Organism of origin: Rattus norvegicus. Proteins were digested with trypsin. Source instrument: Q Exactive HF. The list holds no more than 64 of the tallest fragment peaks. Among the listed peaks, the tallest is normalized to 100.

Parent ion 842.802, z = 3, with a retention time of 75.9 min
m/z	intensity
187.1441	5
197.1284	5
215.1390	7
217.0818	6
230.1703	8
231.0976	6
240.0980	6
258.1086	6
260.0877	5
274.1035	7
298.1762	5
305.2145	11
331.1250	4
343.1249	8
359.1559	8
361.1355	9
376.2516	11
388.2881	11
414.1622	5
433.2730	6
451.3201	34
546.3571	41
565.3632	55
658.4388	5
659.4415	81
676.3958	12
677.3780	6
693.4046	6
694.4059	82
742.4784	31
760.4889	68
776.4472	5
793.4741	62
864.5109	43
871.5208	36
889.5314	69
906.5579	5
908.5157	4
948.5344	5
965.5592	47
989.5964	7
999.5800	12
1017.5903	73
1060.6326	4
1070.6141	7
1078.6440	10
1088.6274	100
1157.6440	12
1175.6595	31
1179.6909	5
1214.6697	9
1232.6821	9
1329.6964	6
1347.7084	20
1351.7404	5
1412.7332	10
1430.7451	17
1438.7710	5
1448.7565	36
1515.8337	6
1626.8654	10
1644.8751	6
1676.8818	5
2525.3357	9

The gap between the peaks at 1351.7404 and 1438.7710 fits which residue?
Measured gap 87.0306 versus residue mass 87.0320: a match to serine (S).

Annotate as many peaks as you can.
451.3201 (y1 +K(+304.21)) | 565.3632 (y2 +N) | 694.4059 (y3 +E) | 793.4741 (y4 +V) | 864.5109 (y5 +A) | 965.5592 (y6 +T) | 1078.6440 (y7 +L) | 1179.6909 (y8 +T) | 1351.7404 (y10 +GD) | 1438.7710 (y11 +S) | 376.2516 (b1 +(+304.21)-A) | 433.2730 (b2 +G) | 546.3571 (b3 +L) | 659.4415 (b4 +L) | 760.4889 (b5 +T) | 889.5314 (b6 +E) | 1017.5903 (b7 +Q) | 1088.6274 (b8 +A) | 1175.6595 (b9 +S) | 1232.6821 (b10 +G) | 1347.7084 (b11 +D) | 1448.7565 (b12 +T) | 676.3958 (y3-H2O) | 677.3780 (y3-NH3) | 776.4472 (y4-NH3) | 948.5344 (y6-NH3) | 1060.6326 (y7-H2O) | 742.4784 (b5-H2O) | 871.5208 (b6-H2O) | 999.5800 (b7-H2O) | 1070.6141 (b8-H2O) | 1157.6440 (b9-H2O) | 1214.6697 (b10-H2O) | 1329.6964 (b11-H2O) | 1430.7451 (b12-H2O) | 1644.8751 (b14-H2O) | 989.5964 (a7) | 187.1441 (int. LT-CO) | 197.1284 (int. LT-H2O) | 215.1390 (int. LT) | 217.0818 (int. DT) | 231.0976 (int. TE) | 240.0980 (int. EQ-H2O) | 258.1086 (int. EQ) | 260.0877 (int. SGD) | 274.1035 (int. GDT) | 331.1250 (int. ASGD) | 359.1559 (int. TEQ) | 361.1355 (int. SGDT) | 305.2145 (whole tag)

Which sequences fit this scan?
(+304.21)-AGLLTEQASGDTLTAVENK(+304.21) 0.99

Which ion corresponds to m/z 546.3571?
Peak at m/z 546.3571, assigned b3: the first 3 residues (AGL), charge 1+.

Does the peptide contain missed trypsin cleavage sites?
Count: 0.

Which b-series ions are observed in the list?
b1, b2, b3, b4, b5, b6, b7, b8, b9, b10, b11 and b12.

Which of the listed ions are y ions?
y1, y2, y3, y4, y5, y6, y7, y8, y10 and y11.